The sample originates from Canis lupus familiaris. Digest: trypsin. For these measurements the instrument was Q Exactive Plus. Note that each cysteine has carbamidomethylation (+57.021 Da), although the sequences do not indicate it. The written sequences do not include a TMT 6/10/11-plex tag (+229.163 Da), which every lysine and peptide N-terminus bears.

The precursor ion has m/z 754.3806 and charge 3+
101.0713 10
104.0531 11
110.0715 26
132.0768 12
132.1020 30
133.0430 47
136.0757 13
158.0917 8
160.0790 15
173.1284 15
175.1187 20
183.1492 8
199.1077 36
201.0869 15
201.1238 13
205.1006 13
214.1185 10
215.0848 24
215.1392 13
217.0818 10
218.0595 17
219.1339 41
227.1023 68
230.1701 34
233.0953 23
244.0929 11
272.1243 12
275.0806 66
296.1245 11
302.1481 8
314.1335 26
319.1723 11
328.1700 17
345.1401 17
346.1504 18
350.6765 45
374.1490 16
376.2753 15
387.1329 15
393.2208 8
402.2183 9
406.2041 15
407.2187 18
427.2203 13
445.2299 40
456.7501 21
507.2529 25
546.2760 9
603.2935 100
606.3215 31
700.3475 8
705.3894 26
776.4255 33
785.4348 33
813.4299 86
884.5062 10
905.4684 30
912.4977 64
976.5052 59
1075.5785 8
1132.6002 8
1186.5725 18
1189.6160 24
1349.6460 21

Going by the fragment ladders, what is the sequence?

With m/z 754.3806 and charge 3+, the precursor has a neutral mass of 2260.120 Da.

y-ion series, C-terminus onward, starting at 19.018 (water plus a proton):
y1 175.1187: +156.1009 = R
y3 319.1723: +144.0536 = a gap, perhaps G + S
y4 406.2041: +87.0318 = S
y5 507.2529: +101.0488 = T
y6 606.3215: +99.0686 = V
y7 705.3894: +99.0679 = V
y8 776.4255: +71.0361 = A
y9 905.4684: +129.0429 = E
y10 976.5052: +71.0368 = A
y11 1075.5785: +99.0733 = V
y12 1132.6002: +57.0217 = G
y13 1189.6160: +57.0158 = G
y14 1349.6460: +160.0300 = C(+57.02)
From the last y ion to the intact peptide (MH+): 911.48 = residues not identified by this step

b series, N-terminal residue first, counted from a proton (1.007):
b2 402.2183: +401.2110 = a gap, perhaps D + G, after taking off the terminal +229.16
b4 546.2760: +144.0577 = a gap, perhaps G + S
b5 603.2935: +57.0175 = G
b6 700.3475: +97.0540 = P
b7 813.4299: +113.0824 = L/I
b8 912.4977: +99.0678 = V
b? 1186.5725: +274.0748 = a gap, perhaps C(+57.02) + N

These singly charged ions give only part of the sequence: (401.2110 Da)(144.0577 Da)GPLVCGGVAEAVVTS(144.0536 Da)R. Each L may be isoleucine.

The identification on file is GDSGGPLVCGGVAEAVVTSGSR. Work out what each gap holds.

- [+229.1629]-GD: calculated 401.211, observed 401.2110
- SG: calculated 144.053, observed 144.0577
- GS: calculated 144.053, observed 144.0536
Calculated mass 2260.132 Da; observed 2260.120 Da.

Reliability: good
Marked peaks: 603.2935 b5, 813.4299 b7, 275.0806 CGG internal, 912.4977 b8, 976.5052 y10, 133.0430 imm. C(cam), 230.1701 whole tag, 776.4255 y8, 785.4348 a7, 606.3215 y6, 905.4684 y9, 705.3894 y7, 507.2529 y5, 1189.6160 y13, 1349.6460 y14, 175.1187 y1, 1186.5725 b11, 218.0595 CG internal, 374.1490 VCGG internal, 406.2041 y4, 201.0869 AE internal, 173.1284 VT-CO internal, 201.1238 VT internal, 272.1243 AEA internal, 319.1723 y3, 214.1185 GGV internal, 884.5062 a8, 402.2183 b2, 546.2760 b4, 1132.6002 y12, 700.3475 b6, 1075.5785 y11, 158.0917 y1-NH3, 302.1481 y3-NH3